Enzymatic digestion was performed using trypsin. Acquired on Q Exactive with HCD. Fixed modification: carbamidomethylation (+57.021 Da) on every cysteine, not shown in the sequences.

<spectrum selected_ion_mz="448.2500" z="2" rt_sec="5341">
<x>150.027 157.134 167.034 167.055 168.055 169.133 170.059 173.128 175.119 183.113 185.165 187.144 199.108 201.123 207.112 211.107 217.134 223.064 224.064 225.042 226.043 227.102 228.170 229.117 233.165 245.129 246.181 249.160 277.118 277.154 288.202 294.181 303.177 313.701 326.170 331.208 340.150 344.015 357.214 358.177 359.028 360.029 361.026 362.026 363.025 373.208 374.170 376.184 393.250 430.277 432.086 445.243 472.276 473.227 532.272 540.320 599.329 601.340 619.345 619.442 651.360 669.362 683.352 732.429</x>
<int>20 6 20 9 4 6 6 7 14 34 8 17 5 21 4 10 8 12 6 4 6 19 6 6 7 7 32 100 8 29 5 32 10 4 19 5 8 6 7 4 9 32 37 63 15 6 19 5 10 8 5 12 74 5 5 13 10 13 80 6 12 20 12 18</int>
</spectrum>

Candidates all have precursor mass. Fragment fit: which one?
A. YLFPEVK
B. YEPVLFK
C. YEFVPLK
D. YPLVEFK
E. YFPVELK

Select A (YLFPEVK).

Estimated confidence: 98%
Assigned peaks: [(249.160, "a2"), (619.345, "y5"), (472.276, "y4"), (246.181, "y2"), (277.154, "b2"), (374.170, "internal FPE"), (326.170, "internal PEV"), (732.429, "y6"), (601.340, "y5-H2O"), (357.214, "y3-H2O"), (228.170, "y2-H2O")]